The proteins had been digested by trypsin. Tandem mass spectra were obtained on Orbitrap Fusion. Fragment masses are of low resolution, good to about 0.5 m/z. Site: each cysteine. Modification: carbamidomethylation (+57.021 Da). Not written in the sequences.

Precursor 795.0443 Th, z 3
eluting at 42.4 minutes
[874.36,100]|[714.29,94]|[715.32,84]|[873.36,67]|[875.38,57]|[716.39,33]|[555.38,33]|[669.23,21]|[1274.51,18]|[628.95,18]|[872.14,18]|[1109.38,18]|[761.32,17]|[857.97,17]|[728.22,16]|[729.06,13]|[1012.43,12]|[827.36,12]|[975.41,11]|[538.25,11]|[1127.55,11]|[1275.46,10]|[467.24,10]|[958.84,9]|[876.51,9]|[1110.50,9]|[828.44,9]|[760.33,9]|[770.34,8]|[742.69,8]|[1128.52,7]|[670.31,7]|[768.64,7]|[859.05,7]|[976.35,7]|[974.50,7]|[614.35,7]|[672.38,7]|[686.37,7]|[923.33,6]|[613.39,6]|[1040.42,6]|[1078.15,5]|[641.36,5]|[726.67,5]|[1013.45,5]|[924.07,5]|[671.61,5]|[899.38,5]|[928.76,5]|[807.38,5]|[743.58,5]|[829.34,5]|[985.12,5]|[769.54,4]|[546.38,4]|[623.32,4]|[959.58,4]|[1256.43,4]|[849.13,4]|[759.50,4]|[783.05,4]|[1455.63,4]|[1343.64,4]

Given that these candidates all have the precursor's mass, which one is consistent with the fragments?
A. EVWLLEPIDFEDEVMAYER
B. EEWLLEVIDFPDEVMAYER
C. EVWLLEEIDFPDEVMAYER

C. Compare the matched b and y ions: 13 for A, 15 for B and 21 for C.

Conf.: almost certain
Peaks accounted for:
- y9^2, 555.38
- y5, 669.23
- b10, 1274.51
- y10^2 or b10-18^2, 628.95
- y14^2, 872.14
- y9, 1109.38
- b14^2, 857.97
- y8, 1012.43
- y4, 538.25
- b9 or y18^2, 1127.55
- b10+i, 1275.46
- y3, 467.24
- b16^2, 958.84
- y9+i, 1110.50
- b6, 770.34
- y5+i, 670.31
- b15^2, 923.33
- b17^2, 1040.42
- y17^2, 1078.15
- b5, 641.36
- y8+i, 1013.45
- b7, 899.38
- y13^2, 807.38
- y16^2, 985.12
- b5-18, 623.32
- y10, 1256.43